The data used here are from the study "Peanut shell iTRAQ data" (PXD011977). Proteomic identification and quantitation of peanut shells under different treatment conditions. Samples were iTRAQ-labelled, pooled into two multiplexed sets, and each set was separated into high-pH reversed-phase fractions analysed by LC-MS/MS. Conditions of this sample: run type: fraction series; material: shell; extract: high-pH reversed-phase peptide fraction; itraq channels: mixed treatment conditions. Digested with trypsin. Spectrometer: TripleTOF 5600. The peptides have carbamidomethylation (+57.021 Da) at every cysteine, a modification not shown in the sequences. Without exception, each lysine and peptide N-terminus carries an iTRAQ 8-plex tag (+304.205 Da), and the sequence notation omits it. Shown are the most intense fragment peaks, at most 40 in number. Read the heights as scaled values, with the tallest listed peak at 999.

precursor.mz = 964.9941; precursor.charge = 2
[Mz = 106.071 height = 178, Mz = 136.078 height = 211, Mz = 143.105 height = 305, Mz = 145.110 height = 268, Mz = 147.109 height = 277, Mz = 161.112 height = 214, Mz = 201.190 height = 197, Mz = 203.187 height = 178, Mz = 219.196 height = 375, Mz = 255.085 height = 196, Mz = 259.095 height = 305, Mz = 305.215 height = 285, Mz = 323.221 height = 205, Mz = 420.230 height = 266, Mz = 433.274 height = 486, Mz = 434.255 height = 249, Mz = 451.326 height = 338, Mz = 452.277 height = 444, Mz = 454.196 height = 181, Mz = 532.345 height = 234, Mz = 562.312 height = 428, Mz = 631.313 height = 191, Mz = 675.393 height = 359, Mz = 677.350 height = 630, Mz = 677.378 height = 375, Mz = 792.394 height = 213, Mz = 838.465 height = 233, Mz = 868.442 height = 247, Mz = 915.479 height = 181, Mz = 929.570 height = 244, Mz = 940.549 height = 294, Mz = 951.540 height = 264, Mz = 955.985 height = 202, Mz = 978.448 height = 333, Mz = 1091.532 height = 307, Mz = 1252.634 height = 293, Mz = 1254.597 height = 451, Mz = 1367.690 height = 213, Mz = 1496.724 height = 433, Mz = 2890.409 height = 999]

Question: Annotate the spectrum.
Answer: {"y7": 677.350, "y8 +D": 792.394, "y9 +W": 978.448, "y10 +L": 1091.532, "y11 +Y": 1254.597, "y12 +L": 1367.690, "y13 +E": 1496.724, "b1 +Q": 433.274, "b2 +E": 562.312, "b3 +L": 675.393, "b4 +Y": 838.465, "b5 +L": 951.540, "b7 +WD": 1252.634, "precursor-H2O^2+": 955.985, "imm Y": 136.078}

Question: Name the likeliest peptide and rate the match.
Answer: QELYLWDSVASSAR (prob. 99%)

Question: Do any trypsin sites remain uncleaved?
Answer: Missed cleavages: none.